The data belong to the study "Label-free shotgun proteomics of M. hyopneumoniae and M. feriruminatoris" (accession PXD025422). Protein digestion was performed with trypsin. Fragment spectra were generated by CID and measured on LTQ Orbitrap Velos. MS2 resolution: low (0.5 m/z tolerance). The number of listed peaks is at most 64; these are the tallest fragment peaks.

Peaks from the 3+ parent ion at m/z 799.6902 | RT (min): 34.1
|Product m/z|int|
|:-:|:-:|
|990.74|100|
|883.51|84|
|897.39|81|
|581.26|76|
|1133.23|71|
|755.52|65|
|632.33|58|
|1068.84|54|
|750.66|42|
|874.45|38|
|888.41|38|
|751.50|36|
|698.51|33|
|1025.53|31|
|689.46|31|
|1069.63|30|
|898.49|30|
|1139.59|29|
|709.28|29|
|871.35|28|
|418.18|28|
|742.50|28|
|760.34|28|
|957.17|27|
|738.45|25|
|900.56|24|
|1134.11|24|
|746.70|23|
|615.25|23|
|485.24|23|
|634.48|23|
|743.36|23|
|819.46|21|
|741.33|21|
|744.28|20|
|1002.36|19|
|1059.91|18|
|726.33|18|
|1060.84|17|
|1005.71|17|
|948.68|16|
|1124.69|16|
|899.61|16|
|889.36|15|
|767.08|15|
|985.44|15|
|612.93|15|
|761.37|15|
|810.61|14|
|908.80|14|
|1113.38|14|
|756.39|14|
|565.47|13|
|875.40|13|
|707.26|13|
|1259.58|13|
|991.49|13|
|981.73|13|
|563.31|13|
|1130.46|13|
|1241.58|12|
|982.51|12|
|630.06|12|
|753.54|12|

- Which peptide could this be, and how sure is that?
  1) NQQNFQQNQQNQTSQYREN (99%)

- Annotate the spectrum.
  418.18 [y3], 485.24 [b4], 563.31 [y4-H2O], 581.26 [y4], 615.25 [b5-NH3], 630.06 [b10++], 632.33 [b5], 634.48 [y10++], 698.51 [y11++], 709.28 [y5], 750.66 [b12++], 755.52 [y12++], 760.34 [b6], 761.37 [b6 M+1], 819.46 [y13++], 871.35 [b7-NH3], 883.51 [y14++], 888.41 [b7], 889.36 [b7 M+1], 897.39 [y7], 898.49 [y7 M+1], 957.17 [y15++], 985.44 [b8-NH3], 990.74 [b16++], 1002.36 [b8], 1025.53 [y8], 1068.84 [b17++], 1130.46 [b9], 1133.23 [b18++], 1139.59 [y9]

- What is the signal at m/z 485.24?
  The peak at m/z 485.24 is b4: the first 4 residues (NQQN), charge 1+.

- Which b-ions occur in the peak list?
  b4, b5, b6, b7, b8, b9, b10, b12, b16, b17 and b18.

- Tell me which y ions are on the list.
  y3, y4, y5, y7, y8, y9, y10, y11, y12, y13, y14 and y15.

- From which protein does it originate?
  Small ribosomal subunit protein bS6 (rpsF, Q600Z6, Mesomycoplasma hyopneumoniae), residues 137 to 155.